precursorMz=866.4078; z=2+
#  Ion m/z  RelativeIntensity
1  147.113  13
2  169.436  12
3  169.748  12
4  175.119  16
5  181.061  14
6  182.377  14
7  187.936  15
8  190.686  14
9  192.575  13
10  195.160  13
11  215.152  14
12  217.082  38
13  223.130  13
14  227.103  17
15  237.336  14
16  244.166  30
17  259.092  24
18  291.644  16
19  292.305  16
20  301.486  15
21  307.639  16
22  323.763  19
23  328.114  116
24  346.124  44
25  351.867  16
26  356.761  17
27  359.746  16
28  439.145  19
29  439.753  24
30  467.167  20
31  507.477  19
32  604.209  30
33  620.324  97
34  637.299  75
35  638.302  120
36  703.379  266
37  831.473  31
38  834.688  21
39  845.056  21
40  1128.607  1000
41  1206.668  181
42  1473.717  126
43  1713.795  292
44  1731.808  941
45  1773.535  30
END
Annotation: 147.11 (y1); 217.08 (int. ES); 227.10 (int. EP); 244.17 (y2); 259.09 (b2); 328.11 (b3-H2O); 346.12 (b3); 604.21 (b5); 620.32 (y12-H2O++); 703.38 (y7); 831.47 (y8); 1128.61 (y11); 1473.72 (y14); 1731.81 (p)
Matches:
1. EESEEPEAKPFSAGPK - 90%
Modified residues: none | Formula: C75H114N18O29 | Calculated mass: 1730.7999 Da | Precursor mass error: +0.7 ppm | Intensity explained: 71% | Bond coverage: 7 of 15 | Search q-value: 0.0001 | Source protein: DNA-directed RNA polymerase III subunit RPC4 (Polr3d, Q91WD1) | Position in protein: 191-206 | Species: Mus musculus | Observed mass: 1730.801 Da

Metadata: Origin (species): Mus musculus. Sample conditions: material: RNA pull-down eluate from differentiated neuronal cell lysate; extract: desthiobiotinylated RNA affinity purification. Proteins were cut into peptides with trypsin. MS instrument: Q Exactive HF. Fragment m/z values are singly charged equivalents where a charge could be assigned, and as recorded otherwise.